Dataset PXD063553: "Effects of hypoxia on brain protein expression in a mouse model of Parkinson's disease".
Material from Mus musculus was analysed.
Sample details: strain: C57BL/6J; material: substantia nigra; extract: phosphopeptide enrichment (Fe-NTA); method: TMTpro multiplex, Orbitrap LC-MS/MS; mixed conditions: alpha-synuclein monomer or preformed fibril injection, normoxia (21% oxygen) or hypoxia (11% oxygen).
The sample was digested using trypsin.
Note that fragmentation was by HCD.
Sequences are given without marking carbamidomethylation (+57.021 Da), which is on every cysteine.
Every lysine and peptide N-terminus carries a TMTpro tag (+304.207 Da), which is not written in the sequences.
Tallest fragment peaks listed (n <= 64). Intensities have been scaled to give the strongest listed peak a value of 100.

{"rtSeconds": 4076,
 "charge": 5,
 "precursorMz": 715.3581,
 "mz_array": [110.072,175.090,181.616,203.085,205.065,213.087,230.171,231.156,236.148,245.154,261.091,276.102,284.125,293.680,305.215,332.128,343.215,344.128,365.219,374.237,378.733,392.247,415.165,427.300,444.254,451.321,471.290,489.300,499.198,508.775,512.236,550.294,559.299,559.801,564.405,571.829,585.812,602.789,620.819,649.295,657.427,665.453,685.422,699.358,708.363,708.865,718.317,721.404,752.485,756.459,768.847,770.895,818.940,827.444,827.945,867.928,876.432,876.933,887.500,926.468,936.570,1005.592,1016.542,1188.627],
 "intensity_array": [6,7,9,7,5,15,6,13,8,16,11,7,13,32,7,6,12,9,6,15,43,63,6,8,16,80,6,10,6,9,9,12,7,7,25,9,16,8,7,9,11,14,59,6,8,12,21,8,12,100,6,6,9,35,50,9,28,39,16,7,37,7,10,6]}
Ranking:
* SPPVAMETASTGM[+15.9949]AAVPDALDHS[+79.9663]PSSTLK - confident, 99%
Calculated monoisotopic mass: 3571.7436 Da; Precursor mass error: +2.9 ppm; Share of listed intensity explained: 69%; Bonds covered: 14 of 28; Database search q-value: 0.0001; Organism: Mus musculus; Neutral mass: 3571.754 Da
Assignments: 110.072 imm(H), 175.090 int(AM-28), 203.085 int(AM), 205.065 int(GM[+15.9949]), 213.087 int(PD), 261.091 int(ME), 276.102 int(GM[+15.9949]A), 284.125 int(PDA), 305.215 cleaved tag, 332.128 int(AME), 365.219 int(PPVA), 392.247 b1, 451.321 y1, 471.290 b2-18, 489.300 b2, 512.236 int(PDALD), 564.405 y2, 571.829 y8-98^2+, 620.819 y8^2+, 649.295 int(PDALDH), 657.427 a4, 665.453 y3, 685.422 b4, 721.404 y11-98^2+, 752.485 y4, 756.459 b5, 827.444 y13-98^2+, 827.945 y13-98^2+ isotope, 876.432 y13^2+, 876.933 y13^2+ isotope, 887.500 b6, 936.570 y6, 1005.592 y7-98, 1016.542 b7, 1188.627 b9